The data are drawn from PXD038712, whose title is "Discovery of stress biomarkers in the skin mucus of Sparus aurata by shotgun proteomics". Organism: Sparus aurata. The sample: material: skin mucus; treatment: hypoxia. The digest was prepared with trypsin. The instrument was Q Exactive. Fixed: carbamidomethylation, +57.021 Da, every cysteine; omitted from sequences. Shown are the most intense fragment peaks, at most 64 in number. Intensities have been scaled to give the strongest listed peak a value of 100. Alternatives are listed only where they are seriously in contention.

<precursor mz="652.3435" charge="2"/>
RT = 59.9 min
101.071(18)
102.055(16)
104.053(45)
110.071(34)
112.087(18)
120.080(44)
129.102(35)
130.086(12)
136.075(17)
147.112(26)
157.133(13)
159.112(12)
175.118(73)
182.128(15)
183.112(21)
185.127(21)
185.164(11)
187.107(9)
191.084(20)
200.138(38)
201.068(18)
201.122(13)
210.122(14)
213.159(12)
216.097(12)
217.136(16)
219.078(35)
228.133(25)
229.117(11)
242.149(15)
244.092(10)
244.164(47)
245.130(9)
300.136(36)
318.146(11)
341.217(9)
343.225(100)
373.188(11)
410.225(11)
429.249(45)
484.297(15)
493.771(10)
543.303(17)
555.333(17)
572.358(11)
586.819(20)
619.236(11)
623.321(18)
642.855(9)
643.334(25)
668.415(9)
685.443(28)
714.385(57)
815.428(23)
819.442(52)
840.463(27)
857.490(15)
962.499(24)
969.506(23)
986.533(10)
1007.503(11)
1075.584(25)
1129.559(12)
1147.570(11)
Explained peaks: 175.118 = y1, 572.358 = y5, 685.443 = y6, 343.225 = y6++, 857.490 = y8, 429.249 = y8++, 986.533 = y9, 493.771 = y9++, 543.303 = y10++, 586.819 = y11++, 219.078 = b2, 318.146 = b3, 619.236 = b6, 1129.559 = b11, 484.297 = y4-NH3, 555.333 = y5-NH3, 668.415 = y6-NH3, 840.463 = y8-NH3, 969.506 = y9-NH3, 201.068 = b2-H2O, 300.136 = b3-H2O, 191.084 = a2, 643.334 = p-H2O++, 157.133 = internal-IA-CO, 159.112 = internal-SV-CO, 185.127 = internal-IA, 187.107 = internal-SV, 201.122 = internal-VE-CO, 229.117 = internal-VE, 242.149 = internal-IAG, 102.055 = imm. E, 104.053 = imm. M, 112.087 = imm. R-NH3
Best candidate: MSVEGDIAGLRR (confidence 0.99)
Mods: none
Formula: C53H94N18O18S
Calculated monoisotopic mass: 1302.6714 Da
Precursor error: +0.8 ppm
Matched intensity: 53%
Cleavages seen: 7 of 11
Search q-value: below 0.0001
Observed mass: 1302.672 Da
Stretches of unproven order: G5-D6, A8-R11